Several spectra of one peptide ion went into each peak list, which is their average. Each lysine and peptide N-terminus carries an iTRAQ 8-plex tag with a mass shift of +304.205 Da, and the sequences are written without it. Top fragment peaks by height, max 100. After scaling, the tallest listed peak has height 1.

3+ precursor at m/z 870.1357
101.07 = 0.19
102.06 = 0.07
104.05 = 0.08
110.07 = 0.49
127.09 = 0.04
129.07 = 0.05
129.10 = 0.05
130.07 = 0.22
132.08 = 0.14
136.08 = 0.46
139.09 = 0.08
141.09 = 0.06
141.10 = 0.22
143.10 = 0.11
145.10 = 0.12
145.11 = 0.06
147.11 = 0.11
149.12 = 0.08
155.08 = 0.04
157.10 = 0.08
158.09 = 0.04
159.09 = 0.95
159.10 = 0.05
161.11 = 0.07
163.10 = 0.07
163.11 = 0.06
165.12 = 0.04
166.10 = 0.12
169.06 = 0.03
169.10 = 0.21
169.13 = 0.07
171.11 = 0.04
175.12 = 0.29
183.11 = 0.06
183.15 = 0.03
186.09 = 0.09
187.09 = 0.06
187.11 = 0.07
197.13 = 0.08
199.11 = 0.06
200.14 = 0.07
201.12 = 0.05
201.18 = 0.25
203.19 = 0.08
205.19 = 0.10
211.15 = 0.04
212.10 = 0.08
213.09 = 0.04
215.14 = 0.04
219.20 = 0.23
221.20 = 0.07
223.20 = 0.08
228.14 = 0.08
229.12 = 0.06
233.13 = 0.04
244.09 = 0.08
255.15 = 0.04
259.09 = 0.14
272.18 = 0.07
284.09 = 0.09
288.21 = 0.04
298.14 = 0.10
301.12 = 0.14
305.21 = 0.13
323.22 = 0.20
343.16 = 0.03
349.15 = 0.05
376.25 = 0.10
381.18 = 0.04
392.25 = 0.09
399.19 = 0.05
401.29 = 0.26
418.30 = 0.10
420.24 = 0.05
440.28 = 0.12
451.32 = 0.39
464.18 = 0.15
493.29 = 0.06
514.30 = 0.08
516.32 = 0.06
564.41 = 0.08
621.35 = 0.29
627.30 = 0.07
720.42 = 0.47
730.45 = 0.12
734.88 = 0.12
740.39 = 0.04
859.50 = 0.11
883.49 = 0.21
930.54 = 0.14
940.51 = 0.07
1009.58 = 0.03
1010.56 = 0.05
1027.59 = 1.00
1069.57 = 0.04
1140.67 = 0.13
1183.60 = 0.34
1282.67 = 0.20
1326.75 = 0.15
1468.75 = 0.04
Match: STQVYGQDVWLPAETLDLIR
Posterior probability: 99%
Alternatives: n/a
PTMs: only the fixed ones
Elemental formula: C111[13C]7H186N29[15N]O36
Calculated mass: 2607.3851 Da
Explained intensity: 60%
Bonds covered: 17 of 19
Protein's organism: Escherichia coli
Residues whose order the peaks leave open: Q7-D8, T15-L16
Peaks accounted for:
  175.12 y(1) +R
  288.21 y(2) +I
  401.29 y(3) +L
  516.32 y(4) +D
  730.45 y(6) +TL
  859.50 y(7) +E
  930.54 y(8) +A
  1027.59 y(9) +P
  514.30 y(9)++
  1140.67 y(10) +L
  1326.75 y(11) +W
  392.25 b(1) +S
  493.29 b(2) +T
  621.35 b(3) +Q
  720.42 b(4) +V
  883.49 b(5) +Y
  940.51 b(6) +G
  1183.60 b(8) +QD
  1282.67 b(9) +V
  1468.75 b(10) +W
  158.09 y(1)-NH3
  1009.58 y(9)-H2O
  1010.56 y(9)-NH3
  141.10 int. PA-CO
  169.10 int. PA
  183.15 int. LP-CO
  186.09 int. GQ
  197.13 int. TL-H2O
  200.14 int. QV-CO
  201.12 int. LD-CO
  211.15 int. LP
  215.14 int. TL
  228.14 int. QV
  229.12 int. LD
  244.09 int. QD
  298.14 int. PAE
  301.12 int. GQD
  343.16 int. QDV
  349.15 int. YGQ
  399.19 int. PAET
  464.18 int. YGQD
  627.30 int. PAETLD
  101.07 imm. Q
  102.06 imm. E
  136.08 imm. Y
  159.09 imm. W
  305.21 tag ion

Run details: The sample material stems from Escherichia coli. The data were collected using HCD fragmentation.